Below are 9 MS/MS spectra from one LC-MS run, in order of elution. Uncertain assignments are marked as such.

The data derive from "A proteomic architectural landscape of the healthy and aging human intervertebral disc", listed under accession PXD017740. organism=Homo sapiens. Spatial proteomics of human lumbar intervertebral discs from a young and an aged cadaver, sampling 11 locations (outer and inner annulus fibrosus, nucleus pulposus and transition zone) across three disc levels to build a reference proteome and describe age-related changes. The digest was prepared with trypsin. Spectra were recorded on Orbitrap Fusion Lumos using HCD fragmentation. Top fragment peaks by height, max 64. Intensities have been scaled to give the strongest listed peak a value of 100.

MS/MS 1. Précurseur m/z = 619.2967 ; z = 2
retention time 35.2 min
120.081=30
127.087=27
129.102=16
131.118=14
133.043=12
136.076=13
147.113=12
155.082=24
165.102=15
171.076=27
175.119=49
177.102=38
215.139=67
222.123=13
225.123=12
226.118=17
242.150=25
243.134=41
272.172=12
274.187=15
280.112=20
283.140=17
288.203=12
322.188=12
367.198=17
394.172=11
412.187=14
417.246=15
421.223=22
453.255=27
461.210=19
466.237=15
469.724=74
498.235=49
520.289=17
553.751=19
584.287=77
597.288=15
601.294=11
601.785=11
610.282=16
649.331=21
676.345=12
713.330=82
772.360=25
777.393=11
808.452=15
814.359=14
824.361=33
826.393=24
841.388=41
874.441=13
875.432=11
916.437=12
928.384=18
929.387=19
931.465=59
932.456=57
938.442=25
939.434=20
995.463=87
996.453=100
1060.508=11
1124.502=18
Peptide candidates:
1. IQ[+0.9840]GPQEYM[+15.9949]VR (prob. 0.99)
Peak identities:
175.119 y1
274.187 y2
421.223 y3
584.287 y4
713.330 y5
841.388 y6
938.442 y7
469.724 y7^2+
995.463 y8
498.235 y8^2+
1124.502 y9
243.134 b2
520.289 y4-CH4SO
649.331 y5-CH4SO
777.393 y6-CH4SO
824.361 y6-NH3
874.441 y7-CH4SO
461.210 y7-NH3^2+
931.465 y8-CH4SO
466.237 y8-CH4SO^2+
1060.508 y9-CH4SO
553.751 y9-H2O^2+
225.123 b2-H2O
215.139 a2
127.087 int. GP-CO
155.082 int. GP
226.118 int. PQ
283.140 int. GPQ
136.076 Imm-Y

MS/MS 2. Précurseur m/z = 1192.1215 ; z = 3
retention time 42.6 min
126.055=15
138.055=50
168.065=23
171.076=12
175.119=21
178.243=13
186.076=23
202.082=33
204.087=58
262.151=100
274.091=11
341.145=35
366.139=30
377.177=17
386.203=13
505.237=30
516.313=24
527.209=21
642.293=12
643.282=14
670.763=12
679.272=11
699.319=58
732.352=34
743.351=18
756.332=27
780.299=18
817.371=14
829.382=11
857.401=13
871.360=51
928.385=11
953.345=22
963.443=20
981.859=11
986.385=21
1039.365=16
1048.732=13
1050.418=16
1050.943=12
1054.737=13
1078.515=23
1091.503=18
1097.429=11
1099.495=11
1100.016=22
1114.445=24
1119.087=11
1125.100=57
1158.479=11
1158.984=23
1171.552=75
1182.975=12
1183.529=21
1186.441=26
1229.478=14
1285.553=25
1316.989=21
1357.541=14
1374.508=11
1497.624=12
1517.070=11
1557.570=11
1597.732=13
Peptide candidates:
1. SNPDQADVDH[+57.0215]DFVGDAC[+57.0215]DSDQDQDGDGHQDSR (prob. 0.65)
2. SNPDQADVDHD[+57.0215]FVGDAC[+57.0215]DSDQDQDGDGHQDSR (prob. 0.05)
Peak identities, taking the likeliest candidate:
175.119 y1
262.151 y2
377.177 y3
505.237 y4
642.293 y5
699.319 y6
871.360 y8
986.385 y9
1114.445 y10
1229.478 y11
1357.541 y12
679.272 y12^2+
780.299 y14^2+
953.345 y17^2+
1039.365 y19^2+
1316.989 y23^2+
1374.508 y24^2+
1517.070 y27^2+
1125.100 y30^3+
202.082 b2
1497.624 b13
1097.429 y10-NH3
670.763 y12-NH3^2+
1186.441 precursor-NH3^3+
341.145 int. PDQ
527.209 int. PDQAD

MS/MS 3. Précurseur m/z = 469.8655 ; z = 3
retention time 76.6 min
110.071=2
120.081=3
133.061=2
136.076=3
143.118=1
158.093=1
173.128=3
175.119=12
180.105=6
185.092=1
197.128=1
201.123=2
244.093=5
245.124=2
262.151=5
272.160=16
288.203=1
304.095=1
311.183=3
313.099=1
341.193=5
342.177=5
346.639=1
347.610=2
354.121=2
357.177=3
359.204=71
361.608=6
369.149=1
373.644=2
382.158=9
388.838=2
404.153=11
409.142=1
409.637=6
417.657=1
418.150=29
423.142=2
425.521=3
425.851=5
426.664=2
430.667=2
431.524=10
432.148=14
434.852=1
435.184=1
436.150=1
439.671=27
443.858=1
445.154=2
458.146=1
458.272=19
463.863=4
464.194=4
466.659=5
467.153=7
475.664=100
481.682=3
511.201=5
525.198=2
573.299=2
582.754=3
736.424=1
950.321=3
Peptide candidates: no peptide assigned

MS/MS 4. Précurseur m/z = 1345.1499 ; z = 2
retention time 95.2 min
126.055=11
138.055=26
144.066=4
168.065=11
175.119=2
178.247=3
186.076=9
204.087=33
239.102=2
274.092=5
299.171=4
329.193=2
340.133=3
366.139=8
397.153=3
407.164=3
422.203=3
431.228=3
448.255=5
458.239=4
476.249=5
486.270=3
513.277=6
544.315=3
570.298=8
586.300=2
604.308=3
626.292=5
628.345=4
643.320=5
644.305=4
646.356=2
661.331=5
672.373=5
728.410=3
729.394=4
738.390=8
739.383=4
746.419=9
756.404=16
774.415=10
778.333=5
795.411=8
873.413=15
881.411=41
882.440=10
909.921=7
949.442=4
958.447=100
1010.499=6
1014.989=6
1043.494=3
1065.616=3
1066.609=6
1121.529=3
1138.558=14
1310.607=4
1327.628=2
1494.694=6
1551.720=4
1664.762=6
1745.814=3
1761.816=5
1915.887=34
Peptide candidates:
1. GFTGLQGLPGPP[+15.9949]GPSGDQGASGPAGPSGPR (prob. 0.75)
Peak identities:
175.119 y1
329.193 y3
513.277 y5
570.298 y6
738.390 y8
795.411 y9
882.440 y10
1010.499 y12
1138.558 y13
1310.607 y15
1494.694 y17
1664.762 y19
1761.816 y20
881.411 y20^2+
909.921 y21^2+
1915.887 y22
958.447 y22^2+
1014.989 y23^2+
1043.494 y24^2+
476.249 b5
604.308 b6
661.331 b7
774.415 b8
1121.529 y13-NH3
949.442 y22-H2O^2+
458.239 b5-H2O
586.300 b6-H2O
643.320 b7-H2O
644.305 b7-NH3
756.404 b8-H2O
448.255 a5
746.419 a8
299.171 int. GLQ
422.203 int. PGPP[+15.9949]G

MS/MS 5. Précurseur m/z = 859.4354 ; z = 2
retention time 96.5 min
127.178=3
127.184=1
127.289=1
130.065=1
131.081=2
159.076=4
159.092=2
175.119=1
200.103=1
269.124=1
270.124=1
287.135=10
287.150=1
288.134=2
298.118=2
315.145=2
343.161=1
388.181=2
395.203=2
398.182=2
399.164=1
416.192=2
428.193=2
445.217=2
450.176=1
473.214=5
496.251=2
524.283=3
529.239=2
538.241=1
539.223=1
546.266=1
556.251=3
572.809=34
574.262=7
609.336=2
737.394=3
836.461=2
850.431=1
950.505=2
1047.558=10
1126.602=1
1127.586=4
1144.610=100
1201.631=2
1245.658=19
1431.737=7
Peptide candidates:
1. SAQWTPPNVQLTGYR (prob. 0.99)
Peak identities:
175.119 y1
395.203 y3
496.251 y4
609.336 y5
737.394 y6
836.461 y7
950.505 y8
1047.558 y9
524.283 y9^2+
1144.610 y10
572.809 y10^2+
1245.658 y11
1431.737 y12
159.076 b2
287.135 b3
473.214 b4
574.262 b5
1126.602 y10-H2O
1127.586 y10-NH3
269.124 b3-H2O
556.251 b5-H2O
131.081 a2
445.217 a4
546.266 a5
850.431 precursor-H2O^2+
200.103 int. AQ
270.124 int. WT-H2O
287.150 int. QW-CO
288.134 int. WT
315.145 int. QW
398.182 int. QWT-H2O
416.192 int. QWT
159.092 Imm-W

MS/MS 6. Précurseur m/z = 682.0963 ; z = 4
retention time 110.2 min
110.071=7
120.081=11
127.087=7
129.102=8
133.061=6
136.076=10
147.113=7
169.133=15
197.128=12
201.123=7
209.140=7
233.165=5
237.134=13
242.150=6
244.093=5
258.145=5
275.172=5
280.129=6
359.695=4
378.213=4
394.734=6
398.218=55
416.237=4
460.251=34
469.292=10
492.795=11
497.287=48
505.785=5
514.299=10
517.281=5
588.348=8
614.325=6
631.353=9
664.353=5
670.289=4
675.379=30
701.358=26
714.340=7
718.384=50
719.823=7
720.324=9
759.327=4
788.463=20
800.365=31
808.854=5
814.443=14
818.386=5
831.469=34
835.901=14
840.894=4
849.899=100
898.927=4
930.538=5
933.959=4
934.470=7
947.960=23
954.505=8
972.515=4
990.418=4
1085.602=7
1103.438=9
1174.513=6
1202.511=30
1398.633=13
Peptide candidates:
1. FLHVPDTFEGHFDGVPVISK[+43.0058]GQQK (prob. 0.90)
Peak identities:
147.113 y1
275.172 y2
460.251 y4
631.353 y5
718.384 y6
359.695 y6^2+
831.469 y7
416.237 y7^2+
930.538 y8
514.299 y9^2+
398.218 b3
497.287 b4
714.340 b12^2+
800.365 b14^2+
849.899 b15^2+
947.960 b17^2+
129.102 y1-H2O
258.145 y2-NH3
614.325 y5-NH3
701.358 y6-NH3
814.443 y7-NH3
505.785 y9-NH3^2+
840.894 b15-H2O^2+
233.165 a2
469.292 a4
169.133 int. VP-CO
197.128 int. VP
201.123 int. IS
209.140 int. HV-CO
237.134 int. HV
110.071 Imm-H
120.081 Imm-F

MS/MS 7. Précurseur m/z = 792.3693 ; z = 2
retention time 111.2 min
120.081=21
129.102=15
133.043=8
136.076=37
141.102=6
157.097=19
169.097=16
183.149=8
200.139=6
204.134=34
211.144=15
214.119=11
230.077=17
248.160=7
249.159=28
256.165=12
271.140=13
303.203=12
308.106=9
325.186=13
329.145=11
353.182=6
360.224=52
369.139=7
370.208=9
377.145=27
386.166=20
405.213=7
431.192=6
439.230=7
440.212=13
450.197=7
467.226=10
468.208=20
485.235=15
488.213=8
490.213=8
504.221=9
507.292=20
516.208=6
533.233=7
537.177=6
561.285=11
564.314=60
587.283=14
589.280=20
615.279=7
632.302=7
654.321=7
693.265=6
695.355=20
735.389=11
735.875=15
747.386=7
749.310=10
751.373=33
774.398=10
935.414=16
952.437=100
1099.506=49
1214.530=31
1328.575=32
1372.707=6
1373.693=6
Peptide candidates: unidentified

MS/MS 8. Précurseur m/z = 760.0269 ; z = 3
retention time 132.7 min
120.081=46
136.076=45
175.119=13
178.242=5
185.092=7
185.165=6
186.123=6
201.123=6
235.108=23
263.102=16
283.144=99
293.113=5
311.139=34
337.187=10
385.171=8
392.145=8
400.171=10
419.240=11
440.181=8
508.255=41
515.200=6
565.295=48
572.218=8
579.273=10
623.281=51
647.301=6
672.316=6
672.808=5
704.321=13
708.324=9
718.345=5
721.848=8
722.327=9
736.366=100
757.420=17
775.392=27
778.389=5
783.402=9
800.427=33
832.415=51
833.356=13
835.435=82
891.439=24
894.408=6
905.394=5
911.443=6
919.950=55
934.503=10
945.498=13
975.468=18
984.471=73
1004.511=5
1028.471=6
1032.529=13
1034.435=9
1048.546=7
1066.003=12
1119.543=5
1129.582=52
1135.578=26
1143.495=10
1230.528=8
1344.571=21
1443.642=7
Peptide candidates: no peptide assigned

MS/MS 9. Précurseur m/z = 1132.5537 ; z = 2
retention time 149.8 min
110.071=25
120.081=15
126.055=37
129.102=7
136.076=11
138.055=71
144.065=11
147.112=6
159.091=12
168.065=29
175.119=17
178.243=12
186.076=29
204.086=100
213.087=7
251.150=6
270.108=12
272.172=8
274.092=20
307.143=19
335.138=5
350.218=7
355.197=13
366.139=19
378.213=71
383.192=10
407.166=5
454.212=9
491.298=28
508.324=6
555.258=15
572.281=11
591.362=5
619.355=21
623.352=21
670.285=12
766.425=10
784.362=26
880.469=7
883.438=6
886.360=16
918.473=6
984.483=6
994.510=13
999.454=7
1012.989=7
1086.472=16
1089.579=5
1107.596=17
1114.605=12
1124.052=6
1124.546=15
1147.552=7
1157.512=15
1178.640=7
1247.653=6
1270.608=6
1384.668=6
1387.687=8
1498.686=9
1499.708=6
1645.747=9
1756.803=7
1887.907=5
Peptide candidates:
1. [+27.9949]-VIHLQFNNIASITDDTFC[+57.0215]K (prob. 0.85)
Peak identities:
147.112 y1
307.143 y2
454.212 y3
555.258 y4
670.285 y5
886.360 y7
999.454 y8
1086.472 y9
1157.512 y10
1270.608 y11
1498.686 y13
1645.747 y14
378.213 b3
491.298 b4
619.355 b5
766.425 b6
880.469 b7
994.510 b8
1107.596 b9
1178.640 b10
129.102 y1-H2O
1089.579 b9-H2O
1247.653 b11-H2O
350.218 a3
591.362 a5
1124.052 precursor-NH3^2+
110.071 Imm-H
120.081 Imm-F
1124.546 precursor-NH3^2+ 13C